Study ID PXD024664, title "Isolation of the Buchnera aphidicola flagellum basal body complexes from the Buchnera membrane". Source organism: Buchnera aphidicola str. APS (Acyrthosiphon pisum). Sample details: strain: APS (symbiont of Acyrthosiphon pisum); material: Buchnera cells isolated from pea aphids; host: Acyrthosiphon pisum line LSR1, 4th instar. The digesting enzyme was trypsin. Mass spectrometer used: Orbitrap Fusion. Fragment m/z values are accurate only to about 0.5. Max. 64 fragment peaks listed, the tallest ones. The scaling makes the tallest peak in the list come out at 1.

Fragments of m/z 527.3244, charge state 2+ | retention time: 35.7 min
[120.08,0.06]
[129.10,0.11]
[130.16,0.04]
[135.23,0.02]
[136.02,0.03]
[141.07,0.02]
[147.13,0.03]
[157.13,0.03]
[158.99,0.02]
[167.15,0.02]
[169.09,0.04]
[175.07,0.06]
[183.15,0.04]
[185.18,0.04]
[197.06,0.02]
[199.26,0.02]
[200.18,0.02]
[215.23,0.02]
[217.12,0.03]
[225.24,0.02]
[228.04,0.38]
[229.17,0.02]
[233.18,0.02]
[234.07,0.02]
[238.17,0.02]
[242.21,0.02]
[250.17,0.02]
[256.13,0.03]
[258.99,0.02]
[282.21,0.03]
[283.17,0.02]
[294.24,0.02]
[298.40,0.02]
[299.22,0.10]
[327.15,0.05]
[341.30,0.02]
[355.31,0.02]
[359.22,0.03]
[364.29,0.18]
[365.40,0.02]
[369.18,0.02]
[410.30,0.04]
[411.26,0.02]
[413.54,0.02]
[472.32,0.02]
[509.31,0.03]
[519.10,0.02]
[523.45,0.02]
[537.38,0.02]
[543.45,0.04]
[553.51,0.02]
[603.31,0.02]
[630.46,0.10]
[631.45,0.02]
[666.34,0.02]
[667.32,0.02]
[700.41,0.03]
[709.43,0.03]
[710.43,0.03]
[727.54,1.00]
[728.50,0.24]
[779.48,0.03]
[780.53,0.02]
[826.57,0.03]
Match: GGLVPSALLAR
Probability: 80%
Next best: GGLVPSAILAR (prob. 15%)
The sequence fits with Ile and with Leu.
Peak labels under the best match:
359.22  y3
472.32  y4
543.45  y5
630.46  y6
727.54  y7
364.29  y7++
826.57  y8
228.04  b3
157.13  y1-H2O
341.30  y3-H2O
709.43  y7-H2O
299.22  a4
631.45  y6 isotope
728.50  y7 isotope